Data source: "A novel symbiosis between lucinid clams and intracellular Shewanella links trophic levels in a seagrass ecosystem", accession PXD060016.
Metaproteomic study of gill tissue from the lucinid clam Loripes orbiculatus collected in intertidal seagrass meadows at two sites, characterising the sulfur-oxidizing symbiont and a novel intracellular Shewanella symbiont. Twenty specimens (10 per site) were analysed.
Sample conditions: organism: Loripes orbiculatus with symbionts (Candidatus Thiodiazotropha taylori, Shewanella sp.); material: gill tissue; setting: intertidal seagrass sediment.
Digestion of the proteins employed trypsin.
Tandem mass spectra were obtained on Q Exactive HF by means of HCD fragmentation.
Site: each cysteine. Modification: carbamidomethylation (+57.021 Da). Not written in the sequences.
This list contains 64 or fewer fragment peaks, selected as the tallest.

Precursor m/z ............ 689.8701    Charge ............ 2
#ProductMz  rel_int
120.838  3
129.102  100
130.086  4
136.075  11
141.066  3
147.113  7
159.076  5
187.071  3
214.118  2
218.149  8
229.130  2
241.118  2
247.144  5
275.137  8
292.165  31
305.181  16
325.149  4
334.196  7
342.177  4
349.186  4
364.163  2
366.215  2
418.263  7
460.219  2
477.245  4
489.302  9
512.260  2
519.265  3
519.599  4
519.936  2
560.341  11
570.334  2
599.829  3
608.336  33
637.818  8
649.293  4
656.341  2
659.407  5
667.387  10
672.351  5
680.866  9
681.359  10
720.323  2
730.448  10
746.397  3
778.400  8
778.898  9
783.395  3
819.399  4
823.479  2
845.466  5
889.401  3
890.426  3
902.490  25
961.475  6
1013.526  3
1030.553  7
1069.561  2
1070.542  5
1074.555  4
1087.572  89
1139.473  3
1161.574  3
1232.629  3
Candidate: YKGQGDAVAALSAK
P(correct): 0.99
Modifications: none | Theoretical neutral mass: 1377.7252 Da | Precursor mass error: +0.3 ppm | Intensity explained: 82% | Bond coverage: 13 of 13 | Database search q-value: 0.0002 | From protein: Cytochrome c-551 (JAZ07_24535, A0A9E4U1U5) | Location: 56-69 | Order not shown by the fragments: none
Interpreted peaks: 129.102 is y1-H2O, 130.086 is y1-NH3, 136.075 is imm. Y, 141.066 is int SA-H2O, 147.113 is y1, 159.076 is int SA, 187.071 is int DA, 218.149 is y2, 275.137 is b2-NH3, 292.165 is b2, 305.181 is y3, 349.186 is b3, 418.263 is y4, 460.219 is b4-NH3, 477.245 is b4, 489.302 is y5, 560.341 is y6, 599.829 is y13-NH3++, 608.336 is y13++, 649.293 is b6, 659.407 is y7, 680.866 is prec-H2O++, 681.359 is prec-NH3++, 720.323 is b7, 730.448 is y8, 819.399 is b8, 845.466 is y9, 890.426 is b9, 902.490 is y10, 961.475 is b10, 1013.526 is y11-NH3, 1030.553 is y11, 1069.561 is y12-H2O, 1070.542 is y12-NH3, 1074.555 is b11, 1087.572 is y12, 1161.574 is b12, 1232.629 is b13